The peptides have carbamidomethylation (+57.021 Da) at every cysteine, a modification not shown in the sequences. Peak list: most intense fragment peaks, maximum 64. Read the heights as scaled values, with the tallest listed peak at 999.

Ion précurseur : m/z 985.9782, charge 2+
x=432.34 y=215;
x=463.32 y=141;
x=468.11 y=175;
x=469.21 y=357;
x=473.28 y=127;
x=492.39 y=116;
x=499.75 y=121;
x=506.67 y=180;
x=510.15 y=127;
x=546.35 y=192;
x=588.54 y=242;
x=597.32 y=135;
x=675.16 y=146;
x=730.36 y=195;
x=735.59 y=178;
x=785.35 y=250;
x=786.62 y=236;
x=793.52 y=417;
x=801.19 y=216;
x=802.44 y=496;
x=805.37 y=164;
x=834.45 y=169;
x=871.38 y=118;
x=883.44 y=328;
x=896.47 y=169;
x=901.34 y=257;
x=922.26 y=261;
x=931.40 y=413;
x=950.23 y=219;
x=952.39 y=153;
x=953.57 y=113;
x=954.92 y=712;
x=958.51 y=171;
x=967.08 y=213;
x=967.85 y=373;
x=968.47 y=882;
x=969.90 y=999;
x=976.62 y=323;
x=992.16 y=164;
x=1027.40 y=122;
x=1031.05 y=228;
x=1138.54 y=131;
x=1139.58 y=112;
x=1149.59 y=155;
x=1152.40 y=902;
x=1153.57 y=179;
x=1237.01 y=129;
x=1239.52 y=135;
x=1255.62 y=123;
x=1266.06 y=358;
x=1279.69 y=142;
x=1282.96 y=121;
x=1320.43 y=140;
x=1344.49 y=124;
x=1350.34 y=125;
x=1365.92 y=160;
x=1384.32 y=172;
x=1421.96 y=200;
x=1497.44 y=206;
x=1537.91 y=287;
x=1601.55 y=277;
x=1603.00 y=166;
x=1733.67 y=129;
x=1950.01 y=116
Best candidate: GQAIFASGSPFDPVTYEGK
Certainty: 90%
Molecular formula: C90H131N21O29
Explained intensity: 21%
Taxon: Ceratopteris richardii
Order not shown by the fragments: G1-I4, F5-A6, P10-D12, P13-V14, T15-K19
Ions assigned: 588.54 -> b6, 597.32 -> y5, 675.16 -> b7, 793.52 -> y7, 802.44 -> b9-NH3, 976.62 -> prec-H2O++, 1152.40 -> y10, 1153.57 -> y10 M+1, 1239.52 -> y11, 1601.55 -> y15

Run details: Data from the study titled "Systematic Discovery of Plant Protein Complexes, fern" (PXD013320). Species of origin: Ceratopteris richardii. Sample conditions: run type: fraction series; material: frond extract; extract: native extract, size exclusion chromatography. The protein sample was treated with trypsin for digestion. The instrument in this experiment was Orbitrap Fusion. Fragment masses are of low resolution, good to about 0.5 m/z.